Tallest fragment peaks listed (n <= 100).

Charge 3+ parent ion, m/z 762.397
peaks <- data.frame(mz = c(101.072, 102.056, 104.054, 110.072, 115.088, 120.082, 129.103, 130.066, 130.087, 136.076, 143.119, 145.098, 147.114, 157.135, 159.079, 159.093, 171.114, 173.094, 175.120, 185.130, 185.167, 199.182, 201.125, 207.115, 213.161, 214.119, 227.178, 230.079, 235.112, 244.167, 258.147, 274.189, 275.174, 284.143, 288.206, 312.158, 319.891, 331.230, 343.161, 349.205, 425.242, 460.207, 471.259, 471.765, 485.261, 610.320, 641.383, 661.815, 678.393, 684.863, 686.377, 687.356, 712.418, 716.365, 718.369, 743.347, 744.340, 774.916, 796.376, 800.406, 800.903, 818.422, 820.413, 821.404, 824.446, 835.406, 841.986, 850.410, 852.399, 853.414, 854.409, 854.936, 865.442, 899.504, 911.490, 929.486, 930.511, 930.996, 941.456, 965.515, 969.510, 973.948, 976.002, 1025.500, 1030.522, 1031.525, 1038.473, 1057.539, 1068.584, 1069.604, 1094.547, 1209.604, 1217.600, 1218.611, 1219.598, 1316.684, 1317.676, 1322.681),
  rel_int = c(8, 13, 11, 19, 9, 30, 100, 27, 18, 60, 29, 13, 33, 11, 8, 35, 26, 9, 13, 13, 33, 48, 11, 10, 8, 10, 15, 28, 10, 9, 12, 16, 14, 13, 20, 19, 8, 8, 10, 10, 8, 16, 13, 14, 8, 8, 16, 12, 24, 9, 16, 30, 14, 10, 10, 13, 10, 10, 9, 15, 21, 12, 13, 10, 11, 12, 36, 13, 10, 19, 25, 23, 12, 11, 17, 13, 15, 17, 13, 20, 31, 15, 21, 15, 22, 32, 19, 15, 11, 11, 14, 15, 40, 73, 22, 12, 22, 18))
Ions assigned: {"147.114": "y1 +K", "641.383": "y5", "712.418": "y6 +A", "1031.525": "y9 +DGF", "1217.600": "y11 +GE", "1316.684": "y12 +V", "800.406": "y14^2 +PW", "227.178": "b2 +II", "686.377": "b6", "969.510": "b8 +PW", "485.261": "b8^2", "1068.584": "b9 +V", "129.103": "y1-H2O", "130.087": "y1-NH3", "899.504": "y8-NH3", "199.182": "a2", "460.207": "internal-KESD", "102.056": "immonium E", "104.054": "immonium M", "110.072": "immonium H", "120.082": "immonium F", "159.093": "immonium W", "800.903": "y14^2+i"}
Possible peptides:
1. IIKESDPWVGEDGFAHLLMK (confidence 90%)
Chemical formula: C105H161N25O30S; Theoretical neutral mass: 2284.1562 Da; Explained intensity: 32%; Cleavages seen: 8 of 19; Protein match: Uncharacterized protein (C3Y92_02595, A0A4P6HHE6); Location: 140-159; Measured neutral mass: 2284.169 Da; Stretches of unproven order: K3-D6, P7-W8, G10-E11, D12-F14, H16-M19

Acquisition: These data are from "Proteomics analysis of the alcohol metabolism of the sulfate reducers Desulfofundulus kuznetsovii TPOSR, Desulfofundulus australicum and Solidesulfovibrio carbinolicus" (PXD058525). Recorded for this sample: material: cells; genotype: wild type; treatment: electron donor: methanol; dose: 20 mM; medium: sulfate basal medium with cobalt and vitamin B12; time: mid-exponential phase. The digest was prepared with trypsin. The fragmentation method was HCD, and the measurements were made on Orbitrap Exploris 480.